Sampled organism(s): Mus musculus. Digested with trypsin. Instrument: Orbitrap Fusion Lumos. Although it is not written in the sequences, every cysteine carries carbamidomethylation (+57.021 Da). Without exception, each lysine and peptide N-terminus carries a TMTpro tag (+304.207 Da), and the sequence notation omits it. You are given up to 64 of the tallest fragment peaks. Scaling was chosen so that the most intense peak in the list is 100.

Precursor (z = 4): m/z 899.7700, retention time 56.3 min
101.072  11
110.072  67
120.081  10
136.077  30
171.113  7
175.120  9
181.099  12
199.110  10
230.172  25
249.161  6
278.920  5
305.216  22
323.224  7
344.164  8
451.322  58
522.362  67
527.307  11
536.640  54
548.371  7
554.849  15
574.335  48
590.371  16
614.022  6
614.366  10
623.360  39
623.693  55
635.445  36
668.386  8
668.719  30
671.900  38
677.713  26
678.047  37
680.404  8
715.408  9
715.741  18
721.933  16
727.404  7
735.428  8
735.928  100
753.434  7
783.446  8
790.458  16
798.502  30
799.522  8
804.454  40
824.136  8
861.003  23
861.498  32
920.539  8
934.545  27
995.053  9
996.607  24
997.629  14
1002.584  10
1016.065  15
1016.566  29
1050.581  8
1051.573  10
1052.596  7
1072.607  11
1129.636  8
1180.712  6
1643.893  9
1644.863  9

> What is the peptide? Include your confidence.
EKLEAYQHLFYLLQTNPTYLAK
Confidence: high

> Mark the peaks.
Imm-Q	101.072
Imm-H	110.072
Imm-F	120.081
Imm-Y	136.077
int. PT-CO	171.113
int. PT-H2O	181.099
int. PT	199.110
intact tag	305.216
y1	451.322
y2	522.362
b8 3+	536.640
b4 2+	554.849
b9 3+	574.335
b5 2+	590.371
b10 3+	623.360
b10 3+ 13C	623.693
y3	635.445
b6 2+	671.900
b11 3+	677.713
b11 3+ 13C	678.047
b12 3+	715.408
b12 3+ 13C	715.741
b7-NH3 2+	727.404
b7 2+	735.928
y4	798.502
b8 2+	804.454
b9 2+	861.003
b9 2+ 13C	861.498
b10 2+	934.545
y6	996.607
b11 2+	1016.065
b11 2+ 13C	1016.566
b12 2+	1072.607